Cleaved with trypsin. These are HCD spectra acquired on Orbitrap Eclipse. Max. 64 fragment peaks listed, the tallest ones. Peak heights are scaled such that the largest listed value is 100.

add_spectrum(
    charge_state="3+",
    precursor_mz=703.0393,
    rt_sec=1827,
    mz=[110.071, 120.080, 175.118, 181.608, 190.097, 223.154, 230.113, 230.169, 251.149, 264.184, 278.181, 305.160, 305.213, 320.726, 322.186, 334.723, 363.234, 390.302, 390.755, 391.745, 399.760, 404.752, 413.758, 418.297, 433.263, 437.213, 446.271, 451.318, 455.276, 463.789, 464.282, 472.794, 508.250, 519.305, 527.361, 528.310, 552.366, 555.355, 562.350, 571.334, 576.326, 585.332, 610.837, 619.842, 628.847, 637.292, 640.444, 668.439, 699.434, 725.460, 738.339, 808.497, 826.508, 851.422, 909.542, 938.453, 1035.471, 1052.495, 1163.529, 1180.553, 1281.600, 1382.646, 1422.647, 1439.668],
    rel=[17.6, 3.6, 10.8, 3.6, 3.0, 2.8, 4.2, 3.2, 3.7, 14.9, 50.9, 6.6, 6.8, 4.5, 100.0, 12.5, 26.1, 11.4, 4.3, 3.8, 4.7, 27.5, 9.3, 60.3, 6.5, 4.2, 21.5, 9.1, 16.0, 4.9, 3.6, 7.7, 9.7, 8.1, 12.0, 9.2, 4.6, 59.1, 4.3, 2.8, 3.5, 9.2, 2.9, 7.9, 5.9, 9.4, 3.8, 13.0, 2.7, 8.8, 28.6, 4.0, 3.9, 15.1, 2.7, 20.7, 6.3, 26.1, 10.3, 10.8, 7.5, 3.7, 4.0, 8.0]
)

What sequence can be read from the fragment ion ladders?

The precursor at m/z 703.0393, charge 3+, has a neutral mass of 2106.096 Da.

y series, read from the C-terminus, beginning at water plus a proton (19.018):
y1 175.118: +156.100 = R
y2 322.186: +147.068 = F
y3 437.213: +115.027 = D
y4 508.250: +71.037 = A
y5 637.292: +129.042 = E
y6 738.339: +101.047 = T
y7 851.422: +113.083 = L/I
y8 938.453: +87.031 = S
y9 1052.495: +114.042 = N
y10 1180.553: +128.058 = Q
y11 1281.600: +101.047 = T
y12 1382.646: +101.046 = T
y13 1439.668: +57.022 = G
Delta (MH+ - last y): 667.44 = an unread stretch

Reading the b ions from the N-terminus, with a proton (1.007) as the start:
b1 418.297: +417.290 = L/I with the terminal +304.21
b2 555.355: +137.058 = H
b3 668.439: +113.084 = L/I
b4 725.460: +57.021 = G
b5 826.508: +101.048 = T

Match: (tmtpro)-LHLGTTQNSLTEADFR, calculated mass 2106.103 Da. The steps do not tell L from I, so the letters chosen there are not shown by the ladders.

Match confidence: 99%
Fragment ions: [(110.07, "H immonium"), (120.08, "F immonium"), (175.12, "y1"), (223.15, "internal HL-CO"), (230.11, "internal TQ"), (251.15, "internal HL"), (278.18, "b2^2"), (305.16, "y2-NH3"), (305.21, "tag ion"), (322.19, "y2"), (334.72, "b3^2"), (363.23, "b4^2"), (390.30, "a1"), (404.75, "b5-H2O^2"), (413.76, "b5^2"), (418.30, "b1"), (437.21, "y3"), (455.28, "b6-H2O^2"), (464.28, "b6^2"), (508.25, "y4"), (519.31, "b7-H2O^2"), (527.36, "a2"), (528.31, "b7^2"), (555.36, "b2"), (576.33, "b8-H2O^2"), (585.33, "b8^2"), (619.84, "b9-H2O^2"), (628.85, "b9^2"), (637.29, "y5"), (640.44, "a3"), (668.44, "b3"), (725.46, "b4"), (738.34, "y6"), (808.50, "b5-H2O"), (826.51, "b5"), (851.42, "y7"), (909.54, "b6-H2O"), (938.45, "y8"), (1035.47, "y9-NH3"), (1052.50, "y9"), (1163.53, "y10-NH3"), (1180.55, "y10"), (1281.60, "y11"), (1382.65, "y12"), (1422.65, "y13-NH3"), (1439.67, "y13")]